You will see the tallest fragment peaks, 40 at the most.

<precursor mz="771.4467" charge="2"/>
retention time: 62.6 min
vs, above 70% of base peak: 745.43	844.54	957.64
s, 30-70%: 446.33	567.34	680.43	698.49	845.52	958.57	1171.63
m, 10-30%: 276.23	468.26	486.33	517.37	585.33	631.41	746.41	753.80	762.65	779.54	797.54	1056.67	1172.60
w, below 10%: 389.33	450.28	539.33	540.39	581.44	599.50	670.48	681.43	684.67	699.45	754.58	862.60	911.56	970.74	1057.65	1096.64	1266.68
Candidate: VGTIDVLVNNAGITR [0.99]
Modifications: none
Formula: C66H116N20O22
Calculated mass: 1540.8573 Da
Intensity explained: 91%
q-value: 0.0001
Precursor neutral mass: 1540.879 Da
Peak annotations: 276.23 y2 | 389.33 y3 | 446.33 y4 | 517.37 y5 | 631.41 y6 | 745.43 y7 | 844.54 y8 | 957.64 y9 | 1056.67 y10 | 1171.63 y11 | 486.33 b5 | 585.33 b6 | 698.49 b7 | 797.54 b8 | 911.56 b9 | 1096.64 b11 | 1266.68 b13 | 468.26 b5-H2O | 567.34 b6-H2O | 680.43 b7-H2O | 779.54 b8-H2O | 670.48 a7 | 762.65 precursor-H2O²⁺ | 681.43 b7-H2O isotope | 699.45 b7 isotope | 746.41 y7 isotope | 845.52 y8 isotope | 958.57 y9 isotope | 1057.65 y10 isotope | 1172.60 y11 isotope

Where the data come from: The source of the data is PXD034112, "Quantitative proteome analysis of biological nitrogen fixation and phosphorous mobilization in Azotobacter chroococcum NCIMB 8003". Conditions of this sample: organism: Azotobacter chroococcum; strain: NCIMB 8003; material: cells. The protein sample was treated with trypsin for digestion. Tandem mass spectra were obtained on Orbitrap Fusion by means of CID fragmentation. The fragment scans are low resolution (about ±0.5 m/z).